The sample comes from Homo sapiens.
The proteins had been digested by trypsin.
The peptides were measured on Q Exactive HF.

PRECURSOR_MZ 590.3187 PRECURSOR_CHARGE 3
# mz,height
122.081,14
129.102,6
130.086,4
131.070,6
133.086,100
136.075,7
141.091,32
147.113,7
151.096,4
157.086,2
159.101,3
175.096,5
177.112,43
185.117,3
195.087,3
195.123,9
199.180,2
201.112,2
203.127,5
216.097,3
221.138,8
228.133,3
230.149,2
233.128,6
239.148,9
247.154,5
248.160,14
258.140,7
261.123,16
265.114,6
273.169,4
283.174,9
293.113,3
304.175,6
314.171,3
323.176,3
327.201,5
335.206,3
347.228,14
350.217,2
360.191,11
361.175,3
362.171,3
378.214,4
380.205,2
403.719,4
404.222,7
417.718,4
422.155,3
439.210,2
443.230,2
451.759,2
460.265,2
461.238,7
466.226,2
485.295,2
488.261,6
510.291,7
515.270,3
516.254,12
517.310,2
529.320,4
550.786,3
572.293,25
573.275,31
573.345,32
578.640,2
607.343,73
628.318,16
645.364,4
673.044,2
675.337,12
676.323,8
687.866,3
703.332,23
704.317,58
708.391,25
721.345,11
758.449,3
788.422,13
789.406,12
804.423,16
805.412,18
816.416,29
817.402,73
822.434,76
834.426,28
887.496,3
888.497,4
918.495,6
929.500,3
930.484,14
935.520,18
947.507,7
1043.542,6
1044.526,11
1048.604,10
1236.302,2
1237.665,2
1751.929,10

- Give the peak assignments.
  822.43 = y7, 817.40 = b8-NH3, 607.34 = y5, 704.32 = b7-NH3, 573.28 = b6-NH3, 816.42 = b8-H2O, 834.43 = b8, 572.29 = b6-H2O, 708.39 = y6, 703.33 = b7-H2O, 805.41 = y7-NH3, 935.52 = y8, 261.12 = internal PY, 804.42 = y7-H2O, 248.16 = y2, 930.48 = b9-NH3, 347.23 = y3, 516.25 = b5-NH3, 1044.53 = b10-NH3, 721.35 = b7, 360.19 = internal PYV, 1048.60 = y9, 510.29 = y4, 947.51 = b9, 136.08 = immonium Y, 461.24 = internal TPYV, 147.11 = y1, 258.14 = b5-H2O++, 304.18 = y5++, 1043.54 = b10-H2O, 233.13 = internal PY-CO, 918.50 = y8-NH3, 129.10 = y1-H2O, 378.21 = b4-H2O, 130.09 = y1-NH3, 417.72 = b8++, 228.13 = internal IN, 515.27 = b5-H2O, 216.10 = internal NT, 362.17 = internal TPY, 361.18 = b7++, 929.50 = b9-H2O, 195.09 = internal HG, 439.21 = internal LHGM, 230.15 = y2-H2O

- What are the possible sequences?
  QGPLHGMLINTPYVTK
ID confidence: confident, 99%

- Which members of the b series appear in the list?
  b7, b8 and b9.

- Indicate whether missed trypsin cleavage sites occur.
  Missed cleavages: none.

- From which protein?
  Acetyl-CoA carboxylase 1 (ACACA, Q13085), residues 1565 to 1580.